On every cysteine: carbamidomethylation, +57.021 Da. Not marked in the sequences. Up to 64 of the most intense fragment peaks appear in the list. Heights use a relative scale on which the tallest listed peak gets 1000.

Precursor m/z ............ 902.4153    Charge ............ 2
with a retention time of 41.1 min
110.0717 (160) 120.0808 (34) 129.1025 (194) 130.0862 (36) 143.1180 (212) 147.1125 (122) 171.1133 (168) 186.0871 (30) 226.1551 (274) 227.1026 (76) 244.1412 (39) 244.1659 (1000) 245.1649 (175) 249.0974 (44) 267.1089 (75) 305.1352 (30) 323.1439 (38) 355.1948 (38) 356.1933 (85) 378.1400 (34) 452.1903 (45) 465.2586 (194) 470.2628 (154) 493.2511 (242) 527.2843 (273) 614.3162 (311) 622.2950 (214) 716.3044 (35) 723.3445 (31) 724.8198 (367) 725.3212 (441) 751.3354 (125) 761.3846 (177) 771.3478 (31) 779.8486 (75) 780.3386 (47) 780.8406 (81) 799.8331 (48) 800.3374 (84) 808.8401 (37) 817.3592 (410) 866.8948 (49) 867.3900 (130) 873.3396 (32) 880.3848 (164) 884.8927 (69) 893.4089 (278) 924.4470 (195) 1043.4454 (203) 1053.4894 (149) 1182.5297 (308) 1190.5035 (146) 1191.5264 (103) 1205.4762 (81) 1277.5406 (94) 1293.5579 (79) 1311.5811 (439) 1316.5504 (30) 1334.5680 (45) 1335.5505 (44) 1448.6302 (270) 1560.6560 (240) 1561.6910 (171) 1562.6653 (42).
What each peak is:
147.1125 → y1 +K
244.1659 → y2 +P
470.2628 → y4 +PE
527.2843 → y5 +G
614.3162 → y6 +S
761.3846 → y7 +F
924.4470 → y8 +Y
1053.4894 → y9 +E
1182.5297 → y10 +E
1311.5811 → y11 +E
1448.6302 → y12 +H
724.8198 → y12(2+)
817.3592 → y14(2+) +GQ
866.8948 → y15(2+) +V
171.1133 → b2 +AV
356.1933 → b4 +GQ
493.2511 → b5 +H
622.2950 → b6 +E
751.3354 → b7 +E
880.3848 → b8 +E
1043.4454 → b9 +Y
1190.5035 → b10 +F
1277.5406 → b11 +S
1334.5680 → b12 +G
716.3044 → b13(2+) +P
1560.6560 → b14 +E
780.8406 → b14(2+)
129.1025 → y1-H2O
130.0862 → y1-NH3
226.1551 → y2-H2O
355.1948 → y3-H2O
1293.5579 → y11-H2O
779.8486 → y13-H2O(2+)
780.3386 → y13-NH3(2+)
808.8401 → y14-NH3(2+)
1316.5504 → b12-H2O
143.1180 → a2
465.2586 → a5
723.3445 → a7
893.4089 → precursor-H2O(2+)
186.0871 → int. GQ
227.1026 → int. PE
249.0974 → int. HE-H2O
267.1089 → int. HE
323.1439 → int. GQH
452.1903 → int. GQHE
110.0717 → immonium H
120.0808 → immonium F
725.3212 → y12(2+) M+1
Suggested sequence: AVGQHEEEYFSGPEPK (firm, 99%)
Molecular formula: C80H114N20O28 | Share of listed intensity explained: 88% | Bond coverage: 14 of 15 | Protein: Polyunsaturated fatty acid lipoxygenase ALOX15 (ALOX15, P16050) | Stretches of unproven order: G3-Q4

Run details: Species sampled: Homo sapiens. The experiment used HCD for fragmentation.